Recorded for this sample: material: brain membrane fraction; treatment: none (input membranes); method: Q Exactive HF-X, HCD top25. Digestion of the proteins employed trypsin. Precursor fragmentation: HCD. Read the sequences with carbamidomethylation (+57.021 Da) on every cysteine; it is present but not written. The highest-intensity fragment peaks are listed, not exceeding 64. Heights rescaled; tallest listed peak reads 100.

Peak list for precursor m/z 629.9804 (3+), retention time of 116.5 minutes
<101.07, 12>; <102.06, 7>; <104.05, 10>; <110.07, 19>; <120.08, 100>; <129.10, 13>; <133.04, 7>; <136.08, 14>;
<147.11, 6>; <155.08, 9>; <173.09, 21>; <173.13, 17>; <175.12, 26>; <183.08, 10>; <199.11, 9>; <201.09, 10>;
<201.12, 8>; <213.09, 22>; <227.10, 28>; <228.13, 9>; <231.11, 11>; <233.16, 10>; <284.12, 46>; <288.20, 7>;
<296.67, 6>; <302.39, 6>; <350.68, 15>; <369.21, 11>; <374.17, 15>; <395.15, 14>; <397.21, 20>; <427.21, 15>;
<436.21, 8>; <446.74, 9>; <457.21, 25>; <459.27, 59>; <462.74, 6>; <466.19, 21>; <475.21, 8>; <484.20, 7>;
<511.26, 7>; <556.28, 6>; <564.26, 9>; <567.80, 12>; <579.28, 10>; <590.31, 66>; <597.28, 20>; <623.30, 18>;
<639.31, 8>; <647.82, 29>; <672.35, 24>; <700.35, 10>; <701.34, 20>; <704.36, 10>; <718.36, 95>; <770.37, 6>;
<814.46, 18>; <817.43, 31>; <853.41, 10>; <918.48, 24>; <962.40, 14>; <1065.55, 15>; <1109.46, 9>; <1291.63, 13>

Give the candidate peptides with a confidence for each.
EAPDALPEFTVQMGNLR
P(correct): 0.99
Other contenders: none

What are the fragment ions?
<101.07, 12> immonium Q; <102.06, 7> a1; <104.05, 10> immonium M; <110.07, 19> n/a; <120.08, 100> immonium F; <129.10, 13> n/a; <133.04, 7> n/a; <136.08, 14> n/a;
<147.11, 6> n/a; <155.08, 9> n/a; <173.09, 21> a2; <173.13, 17> internal TV-CO; <175.12, 26> y1; <183.08, 10> b2-H2O; <199.11, 9> internal PE-CO; <201.09, 10> b2;
<201.12, 8> internal TV; <213.09, 22> internal PD; <227.10, 28> internal PE; <228.13, 9> internal VQ; <231.11, 11> n/a; <233.16, 10> n/a; <284.12, 46> internal APD; <288.20, 7> y2;
<296.67, 6> n/a; <302.39, 6> n/a; <350.68, 15> n/a; <369.21, 11> n/a; <374.17, 15> internal PEF; <395.15, 14> b4-H2O; <397.21, 20> internal PDAL; <427.21, 15> n/a;
<436.21, 8> n/a; <446.74, 9> n/a; <457.21, 25> n/a; <459.27, 59> y4; <462.74, 6> n/a; <466.19, 21> b5-H2O; <475.21, 8> internal PEFT; <484.20, 7> b5;
<511.26, 7> n/a; <556.28, 6> n/a; <564.26, 9> n/a; <567.80, 12> n/a; <579.28, 10> b6-H2O; <590.31, 66> y5; <597.28, 20> b6; <623.30, 18> internal PDALPE;
<639.31, 8> n/a; <647.82, 29> n/a; <672.35, 24> n/a; <700.35, 10> n/a; <701.34, 20> y6-NH3; <704.36, 10> n/a; <718.36, 95> y6; <770.37, 6> n/a;
<814.46, 18> n/a; <817.43, 31> y7; <853.41, 10> n/a; <918.48, 24> y8; <962.40, 14> n/a; <1065.55, 15> y9; <1109.46, 9> n/a; <1291.63, 13> n/a

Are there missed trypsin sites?
None were missed.

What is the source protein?
Plexin-B1 (Plxnb1, Q8CJH3, Mus musculus), residues 1437 to 1453 (not unique: other genes encoding it, 1).